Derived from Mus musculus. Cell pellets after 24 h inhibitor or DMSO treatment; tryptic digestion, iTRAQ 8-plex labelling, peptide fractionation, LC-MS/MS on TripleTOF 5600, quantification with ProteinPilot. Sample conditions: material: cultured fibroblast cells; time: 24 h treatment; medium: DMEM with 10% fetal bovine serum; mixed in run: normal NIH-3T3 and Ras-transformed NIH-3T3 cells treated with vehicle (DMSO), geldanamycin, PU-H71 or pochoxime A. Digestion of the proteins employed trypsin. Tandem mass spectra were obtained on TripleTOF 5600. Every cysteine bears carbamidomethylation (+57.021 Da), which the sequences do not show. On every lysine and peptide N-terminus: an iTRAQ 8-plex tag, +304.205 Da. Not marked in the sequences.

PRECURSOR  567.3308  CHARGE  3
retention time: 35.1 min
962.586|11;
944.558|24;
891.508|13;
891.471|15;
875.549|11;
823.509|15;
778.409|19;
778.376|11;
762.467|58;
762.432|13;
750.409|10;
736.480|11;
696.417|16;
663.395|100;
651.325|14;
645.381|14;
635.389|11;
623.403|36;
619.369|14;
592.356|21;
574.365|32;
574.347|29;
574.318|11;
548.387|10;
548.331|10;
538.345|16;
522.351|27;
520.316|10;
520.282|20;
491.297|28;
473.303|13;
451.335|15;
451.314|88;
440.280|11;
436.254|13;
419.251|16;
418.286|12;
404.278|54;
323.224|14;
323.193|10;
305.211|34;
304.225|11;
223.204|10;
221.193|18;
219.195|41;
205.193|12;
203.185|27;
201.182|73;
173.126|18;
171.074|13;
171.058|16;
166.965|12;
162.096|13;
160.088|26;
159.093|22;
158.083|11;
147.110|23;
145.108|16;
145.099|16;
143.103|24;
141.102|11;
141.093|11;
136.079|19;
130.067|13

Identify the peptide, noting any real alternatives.
WTEGLISASK, 99%

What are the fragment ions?
451.314 [y1]; 305.211 [intact tag]; 491.297 [b1]; 159.093 [W immonium]; 592.356 [y3-NH3]; 778.409 [b4]; 538.345 [y2]; 696.417 [y4]; 891.471 [b5]; 574.318 [b2-H2O]; 962.586 [y7-NH3]

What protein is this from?
Huntingtin-interacting protein 1-related protein (Hip1r, Q9JKY5), residues 868 to 877; number of other genes with the same peptide: 1.

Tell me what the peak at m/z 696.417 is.
Ion y4 is the peak at m/z 696.417: the last 4 residues (SASK), charge 1+.